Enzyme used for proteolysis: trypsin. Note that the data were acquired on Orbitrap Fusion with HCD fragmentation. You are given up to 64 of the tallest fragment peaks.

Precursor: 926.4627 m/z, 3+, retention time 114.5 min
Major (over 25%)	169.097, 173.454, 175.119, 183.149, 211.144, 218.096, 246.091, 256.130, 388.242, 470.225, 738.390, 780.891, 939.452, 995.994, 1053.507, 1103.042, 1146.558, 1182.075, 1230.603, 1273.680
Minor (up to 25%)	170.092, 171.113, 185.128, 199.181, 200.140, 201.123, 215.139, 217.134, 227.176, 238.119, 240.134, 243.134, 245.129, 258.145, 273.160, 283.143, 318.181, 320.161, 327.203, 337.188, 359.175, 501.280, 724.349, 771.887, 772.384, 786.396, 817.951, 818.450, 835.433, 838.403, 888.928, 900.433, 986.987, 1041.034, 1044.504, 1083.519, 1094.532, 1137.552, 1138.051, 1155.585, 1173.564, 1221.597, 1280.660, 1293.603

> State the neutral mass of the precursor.
2776.366 Da = 3 × (m/z − 1.00728).

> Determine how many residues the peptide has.
Length: 25 residues.

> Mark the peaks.
ion	m/z
internal-PA	169.097
b2	171.113
y1	175.119
internal-LT	215.139
internal-FP-28	217.134
internal-PAS-18	238.119
internal-ASV-18	240.134
y4-18^2	243.134
internal-FP	245.129
internal-PAS	256.130
internal-ASV	258.145
b3	318.181
y3	388.242
internal-PASVD	470.225
y12^2	724.349
y13-18^2	771.887
y13-17^2	772.384
y13^2	780.891
y14^2	838.403
y15^2	888.928
y16^2	939.452
y17-18^2	986.987
y17^2	995.994
y18-18^2	1044.504
y18^2	1053.507
y19-17^2	1094.532
y19^2	1103.042
y20-18^2	1137.552
b21^2	1138.051
y20^2	1146.558
y21-17^2	1173.564
y21^2	1182.075
y22-18^2	1221.597
y22^2	1230.603
y11-17	1293.603

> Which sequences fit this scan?
GIFPASVDLTTDLHSMGQYIQDGRR
Match confidence: 0.99

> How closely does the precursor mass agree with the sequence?
Theoretical m/z = 926.4607, thus error = +2.2 ppm.

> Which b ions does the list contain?
b2, b3 and b21.

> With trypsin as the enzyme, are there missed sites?
1, C-terminal to R24.

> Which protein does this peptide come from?
Glucose-6-phosphate isomerase (pgi, Q8RHH5), residues 296 to 320.